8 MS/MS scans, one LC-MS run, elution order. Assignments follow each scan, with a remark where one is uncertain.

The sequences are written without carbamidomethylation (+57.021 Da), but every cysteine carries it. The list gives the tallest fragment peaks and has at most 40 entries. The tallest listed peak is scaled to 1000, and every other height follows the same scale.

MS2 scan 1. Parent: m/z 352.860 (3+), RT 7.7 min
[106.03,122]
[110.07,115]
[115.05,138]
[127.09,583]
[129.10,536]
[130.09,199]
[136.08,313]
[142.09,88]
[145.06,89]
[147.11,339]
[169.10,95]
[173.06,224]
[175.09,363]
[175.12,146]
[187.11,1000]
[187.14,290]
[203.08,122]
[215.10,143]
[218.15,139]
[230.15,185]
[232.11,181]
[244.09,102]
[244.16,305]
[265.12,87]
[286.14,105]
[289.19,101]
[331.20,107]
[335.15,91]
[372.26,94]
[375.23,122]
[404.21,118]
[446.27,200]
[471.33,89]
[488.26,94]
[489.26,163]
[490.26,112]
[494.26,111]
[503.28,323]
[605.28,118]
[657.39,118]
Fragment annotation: 147.11: y1 +K, 244.16: y2 +P, 372.26: y3 +K, 471.33: y4 +V, 657.39: y6 +GE, 129.10: y1-H2O, 130.09: y1-NH3
Candidate: LGGGDGEVKPK
Match probability: 0.90
Chemical formula: C45H77N13O16; Calculated monoisotopic mass: 1055.5611 Da; Explained intensity: 21%; Bond coverage: 5 of 10

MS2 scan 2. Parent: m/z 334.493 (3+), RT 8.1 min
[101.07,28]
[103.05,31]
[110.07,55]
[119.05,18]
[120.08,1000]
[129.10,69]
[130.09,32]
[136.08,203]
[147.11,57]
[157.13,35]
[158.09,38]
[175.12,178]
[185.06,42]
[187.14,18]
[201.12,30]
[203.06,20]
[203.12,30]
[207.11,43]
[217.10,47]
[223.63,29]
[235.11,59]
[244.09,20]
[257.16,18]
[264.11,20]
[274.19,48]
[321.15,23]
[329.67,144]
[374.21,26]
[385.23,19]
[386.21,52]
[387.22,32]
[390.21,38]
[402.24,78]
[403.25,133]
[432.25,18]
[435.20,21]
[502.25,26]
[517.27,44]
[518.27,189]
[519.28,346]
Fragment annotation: 175.12: y1 +R, 223.63: y3(2+) +RD, 329.67: y5(2+) +PD, 386.21: y6(2+) +L, 158.09: y1-NH3, 321.15: y5-NH3(2+), 435.20: y7-NH3(2+), 203.06: a2
Candidate: DDLPDRDR
Match probability: 0.95
Chemical formula: C39H64N14O17; Calculated monoisotopic mass: 1000.4574 Da; Explained intensity: 15%; Bond coverage: 4 of 7

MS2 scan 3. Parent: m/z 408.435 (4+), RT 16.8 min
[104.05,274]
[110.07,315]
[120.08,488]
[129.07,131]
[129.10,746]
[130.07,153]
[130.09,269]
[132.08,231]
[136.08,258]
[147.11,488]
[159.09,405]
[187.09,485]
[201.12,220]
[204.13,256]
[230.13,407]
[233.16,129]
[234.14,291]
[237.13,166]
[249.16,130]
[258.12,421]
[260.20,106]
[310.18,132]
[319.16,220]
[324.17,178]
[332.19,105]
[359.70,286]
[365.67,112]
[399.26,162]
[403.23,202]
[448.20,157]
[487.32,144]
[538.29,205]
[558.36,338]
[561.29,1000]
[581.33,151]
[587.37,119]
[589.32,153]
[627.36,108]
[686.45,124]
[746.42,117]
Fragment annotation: 147.11: y1 +K, 234.14: y2 +S, 448.20: y11(3+), 129.10: y1-H2O, 130.09: y1-NH3, 230.13: y4-NH3(2+), 110.07: imm(H), 159.09: imm(W)
Candidate: CKEDPSHWDEISK
Match probability: 0.90
Chemical formula: C69H103N19O25S; Calculated monoisotopic mass: 1629.7093 Da; Explained intensity: 30%; Bond coverage: 3 of 12

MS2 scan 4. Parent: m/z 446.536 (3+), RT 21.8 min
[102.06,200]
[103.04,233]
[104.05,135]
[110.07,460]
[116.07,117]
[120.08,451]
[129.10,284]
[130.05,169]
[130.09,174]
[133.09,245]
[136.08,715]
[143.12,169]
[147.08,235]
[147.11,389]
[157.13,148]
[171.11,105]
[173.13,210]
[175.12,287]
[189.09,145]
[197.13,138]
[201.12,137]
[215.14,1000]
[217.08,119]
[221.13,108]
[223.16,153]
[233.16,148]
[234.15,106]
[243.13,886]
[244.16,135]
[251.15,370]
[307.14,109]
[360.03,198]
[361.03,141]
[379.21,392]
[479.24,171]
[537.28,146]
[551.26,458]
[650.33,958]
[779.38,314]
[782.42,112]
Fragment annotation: 147.11: y1 +K, 234.15: y2 +S, 251.15: b2 +HL, 479.24: b4 +PM, 129.10: y1-H2O, 130.09: y1-NH3, 223.16: a2, 102.06: imm(E), 104.05: imm(M), 110.07: imm(H), 136.08: imm(Y)
Candidate: HLPMYDEMSSK
Match probability: 0.90
Chemical formula: C57H88N14O19S2; Calculated monoisotopic mass: 1336.5792 Da; Explained intensity: 28%; Bond coverage: 4 of 10

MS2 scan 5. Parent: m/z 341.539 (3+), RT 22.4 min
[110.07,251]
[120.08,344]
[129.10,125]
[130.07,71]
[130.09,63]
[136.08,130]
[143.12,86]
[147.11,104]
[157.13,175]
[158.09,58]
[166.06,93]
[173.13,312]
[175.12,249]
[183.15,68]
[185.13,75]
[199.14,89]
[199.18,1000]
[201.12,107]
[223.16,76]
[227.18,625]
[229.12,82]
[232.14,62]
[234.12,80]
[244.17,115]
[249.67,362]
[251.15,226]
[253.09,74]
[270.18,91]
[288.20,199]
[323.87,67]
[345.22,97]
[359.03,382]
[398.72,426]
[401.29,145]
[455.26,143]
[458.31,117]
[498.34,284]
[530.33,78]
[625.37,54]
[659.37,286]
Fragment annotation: 175.12: y1 +R, 288.20: y2 +L, 401.29: y3 +L, 530.33: y4 +E, 659.37: y5 +E, 398.72: y6(2+) +H, 455.26: y7(2+) +L, 227.18: b2 +LL, 158.09: y1-NH3, 199.18: a2, 223.16: int LH-CO, 251.15: int LH, 110.07: imm(H)
Candidate: LLHEELLR
Match probability: 0.99
Chemical formula: C46H79N13O13; Calculated monoisotopic mass: 1021.5920 Da; Explained intensity: 50%; Bond coverage: 7 of 7

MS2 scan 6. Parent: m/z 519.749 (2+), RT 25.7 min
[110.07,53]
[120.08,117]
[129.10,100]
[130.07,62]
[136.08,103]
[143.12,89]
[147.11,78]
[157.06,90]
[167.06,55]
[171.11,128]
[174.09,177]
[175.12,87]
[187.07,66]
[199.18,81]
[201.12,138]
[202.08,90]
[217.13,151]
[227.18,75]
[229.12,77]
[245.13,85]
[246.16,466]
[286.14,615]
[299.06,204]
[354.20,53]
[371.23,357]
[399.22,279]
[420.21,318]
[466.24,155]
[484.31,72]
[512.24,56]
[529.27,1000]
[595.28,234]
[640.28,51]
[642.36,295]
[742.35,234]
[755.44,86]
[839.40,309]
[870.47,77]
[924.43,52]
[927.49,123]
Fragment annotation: 147.11: y1 +K, 640.28: y5, 187.07: b2 +DA, 399.22: b4 +LV, 129.10: y1-H2O, 371.23: a4, 120.08: imm(F)
Candidate: DALVEGFCK
Match probability: 0.90
Chemical formula: C45H71N11O15S; Calculated monoisotopic mass: 1037.4852 Da; Explained intensity: 15%; Bond coverage: 3 of 8

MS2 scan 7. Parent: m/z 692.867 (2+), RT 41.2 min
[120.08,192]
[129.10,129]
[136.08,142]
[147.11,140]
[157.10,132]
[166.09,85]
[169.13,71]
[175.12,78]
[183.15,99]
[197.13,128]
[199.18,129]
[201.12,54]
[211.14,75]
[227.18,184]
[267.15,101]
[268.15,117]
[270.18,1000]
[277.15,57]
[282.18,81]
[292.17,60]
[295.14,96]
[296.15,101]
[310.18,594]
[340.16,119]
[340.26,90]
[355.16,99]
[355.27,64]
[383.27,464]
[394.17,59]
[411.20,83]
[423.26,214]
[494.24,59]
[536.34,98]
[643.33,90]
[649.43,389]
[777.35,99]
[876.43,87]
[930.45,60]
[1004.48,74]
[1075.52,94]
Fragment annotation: 175.12: y1 +R, 777.35: y6, 876.43: y7 +V, 1004.48: y8 +Q, 1075.52: y9 +A, 643.33: y11(2+) +PL, 197.13: b2 +VP, 494.24: y8-NH3(2+), 169.13: a2
Candidate: VPLAQVVEDCVR
Match probability: 0.90
Chemical formula: C59H101N17O19S; Calculated monoisotopic mass: 1383.7180 Da; Explained intensity: 13%; Bond coverage: 7 of 11

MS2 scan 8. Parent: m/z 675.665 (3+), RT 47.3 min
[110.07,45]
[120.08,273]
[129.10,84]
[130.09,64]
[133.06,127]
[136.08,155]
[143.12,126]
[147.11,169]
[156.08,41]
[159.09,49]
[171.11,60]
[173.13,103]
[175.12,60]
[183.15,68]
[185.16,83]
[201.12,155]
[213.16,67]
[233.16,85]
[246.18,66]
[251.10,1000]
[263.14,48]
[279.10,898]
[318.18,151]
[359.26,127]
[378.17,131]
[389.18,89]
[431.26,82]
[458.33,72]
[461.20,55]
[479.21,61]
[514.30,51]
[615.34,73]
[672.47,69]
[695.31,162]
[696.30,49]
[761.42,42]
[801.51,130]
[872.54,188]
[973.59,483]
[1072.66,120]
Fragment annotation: 175.12: y1 +R, 695.31: y6, 171.11: b2 +GI, 143.12: a2, 120.08: imm(F)
Candidate: GINASQFNLGGTGIGSFNDR
Match probability: 0.60
Likely interfering peptide: DYVTAETLVLVK, 2+, precursor 675.88. Ions: 147.11: y1, 246.18: y2, 279.10: b2, 359.26: y3, 378.17: b3, 458.33: y4, 479.21: b4, 672.47: y6, 801.51: y7, 872.54: y8, 973.59: y9, 1072.66: y10

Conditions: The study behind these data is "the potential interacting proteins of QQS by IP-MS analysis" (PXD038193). The sample analysed here came from Arabidopsis thaliana. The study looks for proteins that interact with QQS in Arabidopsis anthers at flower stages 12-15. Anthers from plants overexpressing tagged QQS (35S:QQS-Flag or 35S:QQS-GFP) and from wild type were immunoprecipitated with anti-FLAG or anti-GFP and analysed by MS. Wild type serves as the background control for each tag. Experimental condition: material: anthers; time: flower stage 12-15; genotype: QQS overexpression (35S:QQS-Flag); extract: anti-FLAG immunoprecipitation. Proteolysis was carried out with trypsin. Acquisition details: instrument LTQ, fragmentation HCD.